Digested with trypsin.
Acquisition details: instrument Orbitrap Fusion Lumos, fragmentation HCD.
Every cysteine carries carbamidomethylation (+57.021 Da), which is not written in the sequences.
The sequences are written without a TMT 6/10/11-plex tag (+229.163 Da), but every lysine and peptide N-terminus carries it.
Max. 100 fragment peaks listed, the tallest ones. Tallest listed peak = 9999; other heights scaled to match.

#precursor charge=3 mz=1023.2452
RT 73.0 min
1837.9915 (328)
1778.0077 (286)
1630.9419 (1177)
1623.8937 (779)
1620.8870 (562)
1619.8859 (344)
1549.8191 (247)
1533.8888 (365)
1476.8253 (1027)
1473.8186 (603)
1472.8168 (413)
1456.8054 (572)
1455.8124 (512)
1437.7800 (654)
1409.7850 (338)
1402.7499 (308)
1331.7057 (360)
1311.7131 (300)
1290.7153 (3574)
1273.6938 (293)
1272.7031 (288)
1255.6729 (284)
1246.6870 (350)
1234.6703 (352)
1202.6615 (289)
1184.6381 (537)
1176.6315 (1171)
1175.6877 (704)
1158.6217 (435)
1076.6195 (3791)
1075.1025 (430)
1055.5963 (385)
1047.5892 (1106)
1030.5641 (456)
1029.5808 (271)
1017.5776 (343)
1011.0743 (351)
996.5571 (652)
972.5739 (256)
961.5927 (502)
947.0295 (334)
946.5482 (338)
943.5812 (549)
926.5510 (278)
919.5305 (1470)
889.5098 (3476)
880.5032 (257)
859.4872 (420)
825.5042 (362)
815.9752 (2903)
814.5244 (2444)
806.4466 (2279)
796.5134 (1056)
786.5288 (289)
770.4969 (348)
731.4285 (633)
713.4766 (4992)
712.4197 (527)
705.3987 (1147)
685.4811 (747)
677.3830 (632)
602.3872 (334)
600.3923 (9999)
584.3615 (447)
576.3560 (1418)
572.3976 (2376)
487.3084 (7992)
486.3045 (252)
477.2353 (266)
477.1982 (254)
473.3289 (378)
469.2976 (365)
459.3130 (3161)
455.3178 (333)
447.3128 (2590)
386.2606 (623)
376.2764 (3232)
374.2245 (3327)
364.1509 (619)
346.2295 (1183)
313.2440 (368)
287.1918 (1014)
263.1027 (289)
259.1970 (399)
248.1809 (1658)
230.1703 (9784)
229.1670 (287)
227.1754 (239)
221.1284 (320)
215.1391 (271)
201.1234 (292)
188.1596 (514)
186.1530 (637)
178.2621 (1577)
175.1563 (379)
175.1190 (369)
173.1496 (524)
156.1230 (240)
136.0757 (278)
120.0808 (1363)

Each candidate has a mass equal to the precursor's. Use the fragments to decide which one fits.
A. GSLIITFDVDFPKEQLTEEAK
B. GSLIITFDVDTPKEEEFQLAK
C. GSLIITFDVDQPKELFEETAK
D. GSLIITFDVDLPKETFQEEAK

Option: A; peptide: GSLIITFDVDFPKEQLTEEAK.

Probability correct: 99%
Peak identities: y1+ = 376.28, y2+ = 447.31, y3+ = 576.36, y4+ = 705.40, y5+ = 806.45, y6+ = 919.53, y7+ = 1047.59, y8+ = 1176.63, y9+ = 1533.89, y10+ = 1630.94, y10++ = 815.98, y11+ = 1778.01, y11++ = 889.51, y12++ = 947.03, y13++ = 996.56, y17++ = 1234.67, b1+ = 287.19, b2+ = 374.22, b3+ = 487.31, b4+ = 600.39, b5+ = 713.48, b6+ = 814.52, b7+ = 961.59, b8+ = 1076.62, b9+ = 1175.69, b10+ = 1290.72, b11+ = 1437.78, b13++ = 946.55, b14++ = 1011.07, b15++ = 1075.10, b18++ = 1246.69, y7-H2O+ = 1029.58, y7-NH3+ = 1030.56, y8-H2O+ = 1158.62, y11-H2O++ = 880.50, b3-H2O+ = 469.30, b6-H2O+ = 796.51, b7-H2O+ = 943.58, b10-H2O+ = 1272.70, a1+ = 259.20, a2+ = 346.23, a3+ = 459.31, a4+ = 572.40, a5+ = 685.48, a6+ = 786.53, a11+ = 1409.79, precursor-NH3+++ = 1017.58, int SL = 201.12, int IT = 215.14, int LI = 227.18, int FD = 263.10, int TFD = 364.15, int PK = 455.32, int FDVD = 477.20, int ITFD = 477.24, int PKE = 584.36, int FPK = 602.39, int PKEQ = 712.42, int FPKE = 731.43, int PKEQL = 825.50, int PKEQLT = 926.55, immonium F = 120.08, cleaved tag = 230.17